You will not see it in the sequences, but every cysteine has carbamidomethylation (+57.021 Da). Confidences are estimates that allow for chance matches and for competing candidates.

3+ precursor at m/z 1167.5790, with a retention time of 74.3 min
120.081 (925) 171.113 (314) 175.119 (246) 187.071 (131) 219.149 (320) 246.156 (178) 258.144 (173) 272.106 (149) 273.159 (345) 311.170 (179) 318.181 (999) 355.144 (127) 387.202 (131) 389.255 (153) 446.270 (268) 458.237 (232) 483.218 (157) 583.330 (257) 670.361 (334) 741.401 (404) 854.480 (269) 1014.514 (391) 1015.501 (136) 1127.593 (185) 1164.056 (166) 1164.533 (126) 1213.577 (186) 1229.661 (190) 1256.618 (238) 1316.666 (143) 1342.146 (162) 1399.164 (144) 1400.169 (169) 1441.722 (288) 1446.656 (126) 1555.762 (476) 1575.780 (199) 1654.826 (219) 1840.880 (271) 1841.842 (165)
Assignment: VAFVSAQNTGVVEVEEGEVNGQELCIASHSIAR at M+1
Certainty: 0.90
Alternative assignments: none in contention
PTMs: only the fixed ones | Elemental formula: C148H239N43O53S | Theoretical neutral mass: 3498.7049 Da | Intensity explained: 72% | Bond coverage: 20 of 32 | Protein match: Peroxynitrite isomerase THAP4 (THAP4, Q8WY91) | Organism: Homo sapiens | Order taken from the database: V1-A2, V4-Q7, T9-V11, E13-E16, G17-E18, G21-Q22, S30-I31
Marked peaks: 318.181: b3; 120.081: imm(F); 1555.762: y14; 741.401: y7; 1014.514: y9; 670.361: y6; 171.113: b2; 1441.722: y13; 1840.880: y17; 854.480: y8; 446.270: y4; 583.330: y5; 175.119: y1; 1256.618: y11; 1654.826: y15; 1213.577: y22(2+); 1127.593: y10; 246.156: y2; 258.144: internal-VSA; 1164.056: y21(2+); 1342.146: y25(2+); 1399.164: y26(2+); 187.071: internal-EG; 387.202: internal-LCI

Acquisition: Species: Homo sapiens. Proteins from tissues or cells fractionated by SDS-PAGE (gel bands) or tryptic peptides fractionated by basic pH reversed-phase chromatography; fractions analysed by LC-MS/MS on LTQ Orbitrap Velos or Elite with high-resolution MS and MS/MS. Sample details: clinical group: histologically normal; time: adult; material: kidney; extract: SDS-PAGE gel protein fractionation; method: gel fractionation, LTQ Orbitrap Elite; fraction: 28. The peptides result from digestion with trypsin. These are HCD spectra.